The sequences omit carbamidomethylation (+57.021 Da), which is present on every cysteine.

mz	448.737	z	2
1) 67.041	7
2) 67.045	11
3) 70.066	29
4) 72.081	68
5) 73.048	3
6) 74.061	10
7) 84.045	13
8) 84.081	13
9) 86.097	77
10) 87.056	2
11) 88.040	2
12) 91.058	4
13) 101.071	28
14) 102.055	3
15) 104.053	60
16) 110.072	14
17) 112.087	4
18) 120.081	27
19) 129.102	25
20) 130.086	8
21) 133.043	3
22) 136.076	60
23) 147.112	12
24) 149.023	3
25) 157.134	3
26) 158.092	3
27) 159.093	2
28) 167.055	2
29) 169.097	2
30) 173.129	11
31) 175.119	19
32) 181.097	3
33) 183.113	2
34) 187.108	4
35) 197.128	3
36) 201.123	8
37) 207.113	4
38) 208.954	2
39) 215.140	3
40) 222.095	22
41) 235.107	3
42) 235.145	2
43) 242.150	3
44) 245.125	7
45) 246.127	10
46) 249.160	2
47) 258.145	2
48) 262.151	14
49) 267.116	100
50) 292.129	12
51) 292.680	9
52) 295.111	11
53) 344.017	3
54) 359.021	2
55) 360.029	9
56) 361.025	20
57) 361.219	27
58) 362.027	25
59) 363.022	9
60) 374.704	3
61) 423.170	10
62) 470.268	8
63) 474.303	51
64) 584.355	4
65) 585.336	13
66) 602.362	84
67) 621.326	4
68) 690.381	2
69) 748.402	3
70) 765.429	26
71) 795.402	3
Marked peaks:
175.119	y1
262.151	y2
361.219	y3
474.303	y4
602.362	y5
765.429	y6
295.111	b2
423.170	b3
158.092	y1-17
245.125	y2-17
584.355	y5-18
585.336	y5-17
292.680	y5-18^2
748.402	y6-17
374.704	y6-17^2
267.116	a2
169.097	VS-18 internal
187.108	VS internal
242.150	QL internal
292.129	YQ internal
72.081	imm V
84.045	imm Q-17
86.097	imm L/I
101.071	imm Q
104.053	imm M
112.087	imm R-17
136.076	imm Y
Likeliest peptide: MYQLVSR
Match confidence: very strong, 99%
Monoisotopic mass: 895.4586 Da; Share of listed intensity explained: 67%; Backbone bonds with an ion: 6 of 6; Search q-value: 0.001; Observed mass: 895.459 Da; Residues the ladder does not order: none

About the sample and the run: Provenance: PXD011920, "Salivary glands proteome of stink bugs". Sample conditions: material: salivary glands (mature females); extract: soluble protein, trypsin digest. For digestion, trypsin was used. Spectra from Q Exactive Plus.